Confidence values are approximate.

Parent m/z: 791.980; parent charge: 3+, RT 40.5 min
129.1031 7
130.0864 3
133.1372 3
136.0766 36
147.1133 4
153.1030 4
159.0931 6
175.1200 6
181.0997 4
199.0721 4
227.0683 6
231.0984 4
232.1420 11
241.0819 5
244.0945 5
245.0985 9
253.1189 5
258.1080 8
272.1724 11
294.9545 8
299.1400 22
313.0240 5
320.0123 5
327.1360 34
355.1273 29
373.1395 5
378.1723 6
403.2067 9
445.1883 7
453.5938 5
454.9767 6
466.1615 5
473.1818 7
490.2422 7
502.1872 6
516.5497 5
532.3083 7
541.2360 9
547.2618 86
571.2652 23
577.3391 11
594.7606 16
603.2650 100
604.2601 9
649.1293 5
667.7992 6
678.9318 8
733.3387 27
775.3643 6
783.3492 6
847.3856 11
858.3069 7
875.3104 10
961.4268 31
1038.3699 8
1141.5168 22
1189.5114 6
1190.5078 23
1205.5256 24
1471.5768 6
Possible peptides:
1. EDQEGSGGDYMPM(+15.99)NNWGSGNGR, firm
Mods: oxidation on M13; Elemental formula: C94H136N30O39S2; Calculated mass: 2372.9022 Da; Explained intensity: 66%; Protein match: Insulin receptor substrate 4 (IRS4, O14654); Species: Homo sapiens; Measured neutral mass: 2372.918 Da; Residues whose order the peaks leave open: E1-Q3, G5-D9, P12-M13, G19-N20
Peak identities:
Imm-Y: 136.0766
Imm-W: 159.0931
y1: 175.1200
b2-H2O: 227.0683
y2: 232.1420
int DQ: 244.0945
int PM(+15.99): 245.0985
int QE: 258.1080
b3-H2O: 355.1273
b3: 373.1395
y4: 403.2067
int NWGS: 445.1883
int PM(+15.99)NN: 473.1818
y5: 490.2422
b4: 502.1872
y6: 547.2618
y11-CH4SO++: 571.2652
y11-NH3++: 594.7606
y11++: 603.2650
y7: 733.3387
y8: 847.3856
b9: 875.3104
y9: 961.4268
b10: 1038.3699
y11-CH4SO: 1141.5168
y11: 1205.5256

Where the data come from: The sample was prepared from Homo sapiens. Protein cleavage by trypsin. Precursors were fragmented using HCD.